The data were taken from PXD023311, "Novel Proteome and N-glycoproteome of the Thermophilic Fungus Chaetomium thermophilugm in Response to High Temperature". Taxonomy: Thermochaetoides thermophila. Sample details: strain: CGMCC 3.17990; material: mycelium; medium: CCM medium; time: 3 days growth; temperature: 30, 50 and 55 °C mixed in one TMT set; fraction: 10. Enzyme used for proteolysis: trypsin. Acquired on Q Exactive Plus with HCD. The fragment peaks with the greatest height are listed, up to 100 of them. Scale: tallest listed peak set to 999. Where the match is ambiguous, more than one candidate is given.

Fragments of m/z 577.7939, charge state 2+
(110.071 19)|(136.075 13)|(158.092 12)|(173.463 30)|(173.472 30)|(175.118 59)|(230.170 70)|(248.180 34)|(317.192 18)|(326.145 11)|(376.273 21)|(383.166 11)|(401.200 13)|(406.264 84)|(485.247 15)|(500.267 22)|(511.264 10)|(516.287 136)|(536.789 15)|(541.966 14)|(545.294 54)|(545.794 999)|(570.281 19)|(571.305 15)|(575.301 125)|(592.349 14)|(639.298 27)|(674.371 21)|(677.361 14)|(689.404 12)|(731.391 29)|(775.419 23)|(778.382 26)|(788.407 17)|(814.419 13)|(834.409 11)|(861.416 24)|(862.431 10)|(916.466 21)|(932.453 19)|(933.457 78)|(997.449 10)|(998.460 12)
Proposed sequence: (tmt)-M(ox)FDVGGQR - highly likely
Mods: a TMT 6/10/11-plex tag on the N-terminus and oxidation on M1; Formula: C46[13C]4H80N13[15N]O15S; Backbone bonds with an ion: 3 of 7; Observed mass: 1153.573 Da; Order taken from the database: F2-D3, V4-Q7
Explained peaks:
158.092 → y1-NH3
175.118 → y1
230.170 → cleaved tag
516.287 → y5
545.794 → precursor-CH4SO++
575.301 → b3-CH4SO
639.298 → b3
674.371 → b4-CH4SO
731.391 → b5-CH4SO
778.382 → y7
834.409 → b6-H2O